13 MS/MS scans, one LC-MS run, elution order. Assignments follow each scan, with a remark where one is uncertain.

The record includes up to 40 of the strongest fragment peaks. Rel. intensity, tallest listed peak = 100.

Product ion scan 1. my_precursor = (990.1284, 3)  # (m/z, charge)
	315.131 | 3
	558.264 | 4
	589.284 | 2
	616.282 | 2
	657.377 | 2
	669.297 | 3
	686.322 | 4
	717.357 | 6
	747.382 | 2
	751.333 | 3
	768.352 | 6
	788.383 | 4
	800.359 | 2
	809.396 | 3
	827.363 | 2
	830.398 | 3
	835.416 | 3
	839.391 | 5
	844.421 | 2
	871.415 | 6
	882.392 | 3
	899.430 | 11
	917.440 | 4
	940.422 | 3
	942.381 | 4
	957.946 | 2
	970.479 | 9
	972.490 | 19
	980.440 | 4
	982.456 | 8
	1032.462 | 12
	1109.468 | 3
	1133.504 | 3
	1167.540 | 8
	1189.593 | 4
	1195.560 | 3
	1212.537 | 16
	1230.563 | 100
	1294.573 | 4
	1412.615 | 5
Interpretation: AENAPDAVAPEM(+15.99)LAQNVPTDEAGQQDAAK isolated at M+1
Match probability: 80%
Alternative assignments: AENAPDAVAPEM(+15.99)LAQN(+0.98)VPTDEAGQQDAAK 5%; another sequence or form 15%
The extra dalton could be deamidation or an isotope peak.
Protein: Rhoptry neck protein 10 (RON10, A0A140CWX0)
Assigned peaks (best match):
mz,ion
1230.563,y12
1212.537,b12
1032.462,y10
899.430,y9-H2O
717.357,y7
768.352,b8
839.391,b9
788.383,y8
558.264,int(PEM(+15.99)LA)
917.440,y9
686.322,int(PEM(+15.99)LAQ)
1133.504,y11
751.333,b8-NH3
315.131,b3

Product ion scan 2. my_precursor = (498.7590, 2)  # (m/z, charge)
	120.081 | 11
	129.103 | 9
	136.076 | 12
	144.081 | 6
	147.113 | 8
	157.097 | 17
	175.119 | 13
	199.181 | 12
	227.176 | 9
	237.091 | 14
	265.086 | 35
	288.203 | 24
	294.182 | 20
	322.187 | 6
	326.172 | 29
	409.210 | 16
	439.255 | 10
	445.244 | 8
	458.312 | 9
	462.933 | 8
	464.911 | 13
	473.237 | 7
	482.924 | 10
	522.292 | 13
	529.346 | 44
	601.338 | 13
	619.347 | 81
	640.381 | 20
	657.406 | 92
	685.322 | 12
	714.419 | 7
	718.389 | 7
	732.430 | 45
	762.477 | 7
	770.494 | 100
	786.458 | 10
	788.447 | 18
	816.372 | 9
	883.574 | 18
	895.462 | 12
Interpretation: TM(+31.99)LPLDFK
Match probability: 90%
Alternative assignments: nothing close
Modifications: dioxidation on M2 | Explained intensity: 42% | Backbone bonds with an ion: 7 of 7 | Protein: 40S ribosomal protein S7 (BN1205_092410, B9PNL1)
Assigned peaks:
mz,ion
619.347,y5
732.430,y6
265.086,b2
326.172,int(PLD)
294.182,y2
409.210,y3
237.091,a2
601.338,y5-H2O
522.292,y4
895.462,y7
685.322,b6-H2O
120.081,immonium F
439.255,int(LPLD)
129.103,y1-H2O
147.113,y1
473.237,int(PLDF)
714.419,y6-H2O

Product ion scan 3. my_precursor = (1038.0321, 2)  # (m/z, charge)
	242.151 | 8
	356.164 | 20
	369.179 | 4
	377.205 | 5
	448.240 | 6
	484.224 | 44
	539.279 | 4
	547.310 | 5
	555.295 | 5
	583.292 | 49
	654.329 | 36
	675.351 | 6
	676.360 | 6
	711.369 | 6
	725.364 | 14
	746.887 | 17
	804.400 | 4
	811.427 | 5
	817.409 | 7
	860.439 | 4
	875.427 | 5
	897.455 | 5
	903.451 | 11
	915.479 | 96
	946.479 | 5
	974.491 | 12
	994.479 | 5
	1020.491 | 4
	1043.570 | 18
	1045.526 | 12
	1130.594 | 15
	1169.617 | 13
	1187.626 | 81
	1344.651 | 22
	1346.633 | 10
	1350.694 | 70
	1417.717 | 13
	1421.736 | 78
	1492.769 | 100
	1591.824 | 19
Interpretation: C(+39.99)VIQVAAYGSKPAAEVATEK
Match probability: 70%
Alternative assignments: another sequence or form 30%
Assigned peaks:
mz,ion
1492.769,y15
915.479,y9
1187.626,y12
1421.736,y14
1350.694,y13
583.292,b5
484.224,b4
654.329,b6
356.164,b3
1591.824,y16
1043.570,y10
746.887,y15(2+)
725.364,b7
1169.617,y12-H2O
242.151,int(IQ)
711.369,y14(2+)
448.240,y4
555.295,a5
547.310,y5
377.205,y3
539.279,int(PAAEVA)
369.179,int(PAAE)

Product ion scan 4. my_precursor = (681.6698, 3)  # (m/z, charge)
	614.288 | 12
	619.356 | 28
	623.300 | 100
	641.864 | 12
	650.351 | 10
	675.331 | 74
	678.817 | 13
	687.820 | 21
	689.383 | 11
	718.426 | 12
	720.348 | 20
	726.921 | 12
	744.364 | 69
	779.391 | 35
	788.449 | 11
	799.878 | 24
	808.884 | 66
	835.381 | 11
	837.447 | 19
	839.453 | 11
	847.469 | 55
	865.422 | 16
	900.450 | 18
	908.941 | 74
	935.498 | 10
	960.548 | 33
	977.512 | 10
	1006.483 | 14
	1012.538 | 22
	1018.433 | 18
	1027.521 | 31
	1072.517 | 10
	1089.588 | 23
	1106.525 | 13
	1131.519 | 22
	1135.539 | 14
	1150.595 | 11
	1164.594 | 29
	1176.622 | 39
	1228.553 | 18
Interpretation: QPSLELEPLAEDEMRER isolated at M+1
Match probability: 99%
Alternative assignments: nothing close
Modifications: none | Explained intensity: 57% | Backbone bonds with an ion: 8 of 16 | Protein: Inhibitor of cysteine protease 1 (BN1205_077070, B6KAZ0)
Assigned peaks:
mz,ion
623.300,y10(2+)
675.331,precursor-H2O(3+)
908.941,y15(2+)
744.364,y12(2+)
808.884,y13(2+)
779.391,b7-H2O
799.878,y13-H2O(2+)
1131.519,y9-NH3
687.820,y11(2+)
720.348,y5
1228.553,y10-NH3
1018.433,y8-NH3
865.422,y14(2+)
678.817,y11-H2O(2+)
614.288,y10-H2O(2+)
835.381,y6
650.351,b6-H2O

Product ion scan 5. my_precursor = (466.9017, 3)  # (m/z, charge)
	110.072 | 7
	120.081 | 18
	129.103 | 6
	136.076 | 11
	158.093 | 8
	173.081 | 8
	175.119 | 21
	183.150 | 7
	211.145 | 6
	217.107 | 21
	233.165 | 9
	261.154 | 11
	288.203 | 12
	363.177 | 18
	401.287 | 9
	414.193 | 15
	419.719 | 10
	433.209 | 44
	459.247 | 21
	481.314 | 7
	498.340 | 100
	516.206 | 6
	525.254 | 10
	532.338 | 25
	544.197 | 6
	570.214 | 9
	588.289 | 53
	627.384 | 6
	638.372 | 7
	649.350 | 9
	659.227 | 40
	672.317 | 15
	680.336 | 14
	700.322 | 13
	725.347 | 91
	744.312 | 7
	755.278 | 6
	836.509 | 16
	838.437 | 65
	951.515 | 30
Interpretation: LYNEDLEPLLR + an aluminium ion in place of three protons (+23.958 Da) (site open)
Match probability: 90%
Alternative assignments: nothing close
Protein: Dense-granule antigen DG32 (BN1205_052910, B9PYT2)
Assigned peaks:
mz,ion
498.340,y4
659.227,b5
175.119,y1
288.203,y2
136.076,immonium Y
401.287,y3
158.093,y1-NH3
481.314,y4-NH3
627.384,y5
544.197,b4
755.278,b6-NH3
516.206,a4

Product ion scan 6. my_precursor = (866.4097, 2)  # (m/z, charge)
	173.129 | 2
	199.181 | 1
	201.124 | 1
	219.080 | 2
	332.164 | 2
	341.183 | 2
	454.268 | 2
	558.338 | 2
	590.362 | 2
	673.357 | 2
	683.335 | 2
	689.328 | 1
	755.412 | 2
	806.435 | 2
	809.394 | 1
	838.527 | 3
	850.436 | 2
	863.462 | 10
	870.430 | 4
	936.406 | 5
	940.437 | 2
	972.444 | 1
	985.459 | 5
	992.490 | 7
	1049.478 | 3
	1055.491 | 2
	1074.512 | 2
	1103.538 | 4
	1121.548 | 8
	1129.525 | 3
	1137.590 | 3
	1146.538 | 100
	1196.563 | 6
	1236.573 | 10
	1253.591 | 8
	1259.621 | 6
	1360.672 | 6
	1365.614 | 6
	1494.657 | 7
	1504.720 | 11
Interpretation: AM(+15.99)LFGPNN(+0.98)DANLFYK
Match probability: 90%
Alternative assignments: AM(+15.99)LFGPN(+0.98)NDANLFYK 5%
The site of the modification is ambiguous.
Modifications: oxidation on M2 and deamidation on N8 | Explained intensity: 16% | Backbone bonds with an ion: 7 of 14 | Protein: ADP/ATP translocase (BN1205_001930, B9PRA8)
Assigned peaks (best match):
mz,ion
1236.573,y11-NH3
1253.591,y11
1196.563,y10
985.459,y8
870.430,y7
219.080,b2
332.164,b3
755.412,y6

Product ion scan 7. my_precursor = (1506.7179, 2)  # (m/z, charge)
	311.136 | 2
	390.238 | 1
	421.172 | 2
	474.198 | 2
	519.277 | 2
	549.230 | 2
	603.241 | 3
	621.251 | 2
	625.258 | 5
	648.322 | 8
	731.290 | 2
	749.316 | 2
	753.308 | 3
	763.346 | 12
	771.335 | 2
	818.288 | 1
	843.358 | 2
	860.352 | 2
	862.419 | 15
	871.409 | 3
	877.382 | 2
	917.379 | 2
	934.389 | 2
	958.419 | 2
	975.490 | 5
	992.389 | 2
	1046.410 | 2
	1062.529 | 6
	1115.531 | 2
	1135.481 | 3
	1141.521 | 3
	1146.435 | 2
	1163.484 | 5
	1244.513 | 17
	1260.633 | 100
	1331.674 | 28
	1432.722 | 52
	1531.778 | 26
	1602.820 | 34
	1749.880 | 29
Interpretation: EAQYEQQDGNVFAVTAPTSIVDEESGVK isolated at M+1
Match probability: 98%
Alternative assignments: nothing close
Modifications: none | Explained intensity: 91% | Backbone bonds with an ion: 17 of 27 | Protein: Adenosine transporter (BN1205_104230, A0A0F7USU4)
Assigned peaks:
mz,ion
1260.633,y12
1432.722,y14
1602.820,y16
1749.880,y17
1331.674,y13
1531.778,y15
1244.513,b11-H2O
862.419,y8
763.346,y7
648.322,y6
1062.529,y10
975.490,y9
603.241,b5-H2O
621.251,b5
1146.435,b10-NH3
749.316,b6
877.382,b7
992.389,b8
860.352,b7-NH3
519.277,y5
731.290,b6-H2O
549.230,int(QYEQ)
474.198,b4-H2O
311.136,b3-H2O
421.172,int(QYE)
390.238,y4

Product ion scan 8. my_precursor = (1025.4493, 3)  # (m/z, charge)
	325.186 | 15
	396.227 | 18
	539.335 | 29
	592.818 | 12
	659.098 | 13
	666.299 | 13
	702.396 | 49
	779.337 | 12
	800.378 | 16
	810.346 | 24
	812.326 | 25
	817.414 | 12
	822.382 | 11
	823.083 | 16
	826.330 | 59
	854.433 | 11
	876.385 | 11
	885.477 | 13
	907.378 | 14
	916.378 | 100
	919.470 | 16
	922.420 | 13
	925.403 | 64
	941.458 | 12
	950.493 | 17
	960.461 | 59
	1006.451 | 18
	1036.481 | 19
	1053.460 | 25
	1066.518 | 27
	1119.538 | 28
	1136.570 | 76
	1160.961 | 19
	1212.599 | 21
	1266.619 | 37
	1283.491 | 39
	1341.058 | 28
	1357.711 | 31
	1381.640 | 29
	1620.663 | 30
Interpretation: APNLLDETLC(+57.02)DPDKDC(+57.02)YQVC(+57.02)C(+57.02)EVMK isolated at M+1
Match probability: 90%
Alternative assignments: nothing close
Modifications: carbamidomethylation on C10, carbamidomethylation on C16, carbamidomethylation on C20 and carbamidomethylation on C21 | Explained intensity: 32% | Backbone bonds with an ion: 8 of 24 | Protein: EGF family domain-containing protein (BN1205_013540, A0A125YRE7)
Assigned peaks:
mz,ion
916.378,y14(2+)
925.403,y7
826.330,y6
1053.460,y8
810.346,y12(2+)
396.227,b4
950.493,b9-NH3
907.378,y7-H2O
666.299,y5
854.433,b8

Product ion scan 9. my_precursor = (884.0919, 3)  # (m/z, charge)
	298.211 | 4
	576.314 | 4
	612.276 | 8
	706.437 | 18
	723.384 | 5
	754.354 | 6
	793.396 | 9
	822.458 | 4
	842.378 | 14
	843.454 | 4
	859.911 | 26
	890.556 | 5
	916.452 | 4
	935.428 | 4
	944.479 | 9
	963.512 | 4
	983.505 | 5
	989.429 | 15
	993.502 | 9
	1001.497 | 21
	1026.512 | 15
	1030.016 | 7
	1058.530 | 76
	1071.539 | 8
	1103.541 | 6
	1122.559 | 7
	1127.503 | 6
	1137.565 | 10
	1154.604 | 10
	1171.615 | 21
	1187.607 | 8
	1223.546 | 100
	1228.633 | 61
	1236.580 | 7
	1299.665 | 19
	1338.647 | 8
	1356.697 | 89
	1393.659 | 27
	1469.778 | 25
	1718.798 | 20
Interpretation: EDTGQLSSLPLDGLPHFSSSGEGYR isolated at M+1
Match probability: 90%
Alternative assignments: nothing close
Modifications: none | Explained intensity: 30% | Backbone bonds with an ion: 6 of 24
Assigned peaks:
mz,ion
1223.546,y11
1393.659,y13
859.911,y16(2+)
1718.798,y16
989.429,y9
842.378,y8
612.276,y11(2+)
916.452,y17(2+)

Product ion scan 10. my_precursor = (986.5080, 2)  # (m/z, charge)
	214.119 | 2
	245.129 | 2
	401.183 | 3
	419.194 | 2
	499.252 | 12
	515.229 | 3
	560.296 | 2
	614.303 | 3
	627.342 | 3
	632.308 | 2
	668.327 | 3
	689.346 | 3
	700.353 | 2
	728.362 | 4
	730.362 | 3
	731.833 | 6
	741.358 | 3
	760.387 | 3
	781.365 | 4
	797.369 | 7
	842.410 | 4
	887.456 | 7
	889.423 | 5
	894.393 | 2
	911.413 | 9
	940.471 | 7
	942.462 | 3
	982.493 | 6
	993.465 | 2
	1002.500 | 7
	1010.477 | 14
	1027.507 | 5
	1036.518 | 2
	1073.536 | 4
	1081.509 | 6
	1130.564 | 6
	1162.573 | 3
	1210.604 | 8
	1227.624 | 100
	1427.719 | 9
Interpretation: VNIW(+31.99)SLPGALEAEENVAK
Match probability: 85%
Alternative assignments: another sequence or form 15%
Modifications: dioxidation on W4 | Explained intensity: 58% | Backbone bonds with an ion: 11 of 17 | Protein: Nuclease and tudor domain-containing protein (BN1205_035920, B9PNS2)
Assigned peaks:
mz,ion
1227.624,y12
1427.719,y14
1210.604,y12-NH3
1002.500,y9
1130.564,y11
889.423,y8
1073.536,y10
728.362,b6-NH3
760.387,y7
689.346,y6
401.183,int(IW(+31.99)S-H2O)
614.303,y12(2+)
419.194,int(IW(+31.99)S)
214.119,b2
560.296,y5
632.308,b5

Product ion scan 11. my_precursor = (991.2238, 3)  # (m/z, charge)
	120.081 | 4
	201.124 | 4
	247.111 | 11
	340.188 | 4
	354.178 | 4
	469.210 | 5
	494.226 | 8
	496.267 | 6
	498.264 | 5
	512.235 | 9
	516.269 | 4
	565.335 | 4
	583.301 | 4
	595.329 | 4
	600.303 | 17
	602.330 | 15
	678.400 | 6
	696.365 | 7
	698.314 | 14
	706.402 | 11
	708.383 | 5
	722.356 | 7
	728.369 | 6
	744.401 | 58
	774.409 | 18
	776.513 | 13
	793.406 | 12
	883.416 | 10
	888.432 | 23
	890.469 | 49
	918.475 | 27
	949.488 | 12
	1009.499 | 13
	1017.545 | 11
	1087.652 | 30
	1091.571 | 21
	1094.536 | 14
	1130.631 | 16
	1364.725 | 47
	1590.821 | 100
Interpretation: none found

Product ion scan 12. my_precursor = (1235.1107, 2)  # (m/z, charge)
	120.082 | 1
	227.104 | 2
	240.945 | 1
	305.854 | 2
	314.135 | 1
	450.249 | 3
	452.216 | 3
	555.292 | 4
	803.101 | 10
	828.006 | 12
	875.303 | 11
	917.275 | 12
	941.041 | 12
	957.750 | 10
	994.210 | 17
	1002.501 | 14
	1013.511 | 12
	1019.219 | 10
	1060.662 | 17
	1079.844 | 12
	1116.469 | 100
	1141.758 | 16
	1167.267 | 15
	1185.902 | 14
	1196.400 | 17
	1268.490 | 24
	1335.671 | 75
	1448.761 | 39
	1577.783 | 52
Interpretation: FTDTPESLELGYLYFLEQFR isolated at M+1
Match probability: 90%
Alternative assignments: nothing close
Modifications: none | Explained intensity: 36% | Backbone bonds with an ion: 5 of 19 | Protein: Exportin 7, putative (BN1205_053090, B9PYV2)
Assigned peaks:
mz,ion
1335.671,y10
1577.783,y12
1448.761,y11
1002.501,y7
450.249,y3
120.082,immonium F
314.135,int(DTP)

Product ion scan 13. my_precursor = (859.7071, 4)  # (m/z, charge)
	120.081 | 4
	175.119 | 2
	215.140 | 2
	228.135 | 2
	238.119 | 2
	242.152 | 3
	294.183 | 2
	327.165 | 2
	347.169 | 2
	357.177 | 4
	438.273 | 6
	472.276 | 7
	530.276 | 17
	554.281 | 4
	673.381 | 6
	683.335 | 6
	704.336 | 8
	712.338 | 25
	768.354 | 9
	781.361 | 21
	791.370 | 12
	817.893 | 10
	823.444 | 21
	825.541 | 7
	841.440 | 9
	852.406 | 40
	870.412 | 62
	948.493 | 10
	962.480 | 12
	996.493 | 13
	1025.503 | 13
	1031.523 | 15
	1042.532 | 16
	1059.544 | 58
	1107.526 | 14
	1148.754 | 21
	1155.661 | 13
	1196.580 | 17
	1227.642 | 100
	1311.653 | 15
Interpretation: (+27.99)-LQSHFASAPGTAVQEVFLLLAPAPTFNQPVEK
Match probability: 30%
Alternative assignments: LQS(+27.99)HFASAPGTAVQEVFLLLAPAPTFNQPVEK 5%; another sequence or form 65%
The site of the modification is ambiguous.
Assigned peaks (best match):
mz,ion
1227.642,y11
870.412,b8
1059.544,y9
852.406,b8-H2O
712.338,b6
781.361,b7-H2O
1196.580,b12
530.276,y9(2+)
1042.532,y9-NH3
1107.526,b11-H2O
962.480,y8
817.893,b16-NH3(2+)
768.354,b15-NH3(2+)
472.276,y4
120.081,immonium F
357.177,b3
242.152,a2
228.135,int(VQ)
327.165,int(ASAP)

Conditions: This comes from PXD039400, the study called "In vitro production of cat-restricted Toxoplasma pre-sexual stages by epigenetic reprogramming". Species listed for the study: Homo sapiens and Toxoplasma gondii RH. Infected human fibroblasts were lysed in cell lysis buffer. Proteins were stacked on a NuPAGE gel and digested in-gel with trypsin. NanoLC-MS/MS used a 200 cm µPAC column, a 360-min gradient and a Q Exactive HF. The protease here was trypsin. Source instrument: Q Exactive HF.